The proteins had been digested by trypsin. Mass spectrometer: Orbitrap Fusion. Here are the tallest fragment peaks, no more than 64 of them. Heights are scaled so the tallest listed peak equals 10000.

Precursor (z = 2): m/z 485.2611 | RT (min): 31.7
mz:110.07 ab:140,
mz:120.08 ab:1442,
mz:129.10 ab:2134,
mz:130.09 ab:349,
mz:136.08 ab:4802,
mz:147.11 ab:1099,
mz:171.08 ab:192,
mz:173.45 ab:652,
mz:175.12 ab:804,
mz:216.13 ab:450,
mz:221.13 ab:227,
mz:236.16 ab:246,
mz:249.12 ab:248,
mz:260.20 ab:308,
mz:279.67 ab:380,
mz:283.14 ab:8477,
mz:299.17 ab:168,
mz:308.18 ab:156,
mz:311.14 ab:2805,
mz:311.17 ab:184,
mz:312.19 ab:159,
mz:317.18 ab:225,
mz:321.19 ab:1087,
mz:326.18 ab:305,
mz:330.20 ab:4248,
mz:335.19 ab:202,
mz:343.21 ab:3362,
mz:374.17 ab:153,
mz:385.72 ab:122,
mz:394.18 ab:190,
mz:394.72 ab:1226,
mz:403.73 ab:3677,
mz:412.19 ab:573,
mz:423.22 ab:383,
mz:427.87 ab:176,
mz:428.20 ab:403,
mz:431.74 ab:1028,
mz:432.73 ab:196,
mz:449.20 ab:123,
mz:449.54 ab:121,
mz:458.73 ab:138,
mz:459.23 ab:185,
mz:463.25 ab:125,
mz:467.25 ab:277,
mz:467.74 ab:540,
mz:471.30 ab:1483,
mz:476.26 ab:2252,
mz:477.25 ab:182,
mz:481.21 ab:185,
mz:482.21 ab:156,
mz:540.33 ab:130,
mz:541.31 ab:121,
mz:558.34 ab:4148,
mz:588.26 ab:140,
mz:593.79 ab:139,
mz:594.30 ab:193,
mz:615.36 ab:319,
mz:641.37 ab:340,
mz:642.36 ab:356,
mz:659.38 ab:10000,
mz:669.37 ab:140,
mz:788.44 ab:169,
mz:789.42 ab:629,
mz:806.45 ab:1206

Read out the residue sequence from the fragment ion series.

The uncharged mass of the precursor at m/z 485.2611 (2+) is 968.508 Da.

y-ion series, C-terminus onward, starting at 19.018 (water plus a proton):
y1 175.12: +156.10 = R
y3 343.21: +168.09 = maybe A + P; order not shown
y4 471.30: +128.09 = K
y5 558.34: +87.04 = S
y6 659.38: +101.04 = T
y7 806.45: +147.07 = F
Mass difference, last y ion to MH+: 163.06 = Y

b series, read from the N-terminus, beginning at a proton (1.007):
b2 311.14: +310.13 = maybe F + Y; order not shown
b3 412.19: +101.05 = T

The steps fix YFTSK<168.09>R, where a mass stands for residues that they leave open.

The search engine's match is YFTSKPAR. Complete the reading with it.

Gap 168.09 -> PA (168.090)
The whole peptide comes to 968.508 Da, against 968.508 measured.

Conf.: 0.99
Peak assignments: 175.12 y1, 343.21 y3, 471.30 y4, 236.16 y4²⁺, 558.34 y5, 279.67 y5²⁺, 659.38 y6, 330.20 y6²⁺, 806.45 y7, 403.73 y7²⁺, 311.14 b2, 412.19 b3, 326.18 y3-NH3, 540.33 y5-H2O, 541.31 y5-NH3, 641.37 y6-H2O, 321.19 y6-H2O²⁺, 788.44 y7-H2O, 394.72 y7-H2O²⁺, 394.18 b3-H2O, 481.21 b4-H2O, 283.14 a2, 476.26 prec-H2O²⁺, 216.13 internal-SK, 221.13 internal-FT-CO, 249.12 internal-FT, 299.17 internal-TSK-H2O, 317.18 internal-TSK, 120.08 imm(F), 136.08 imm(Y)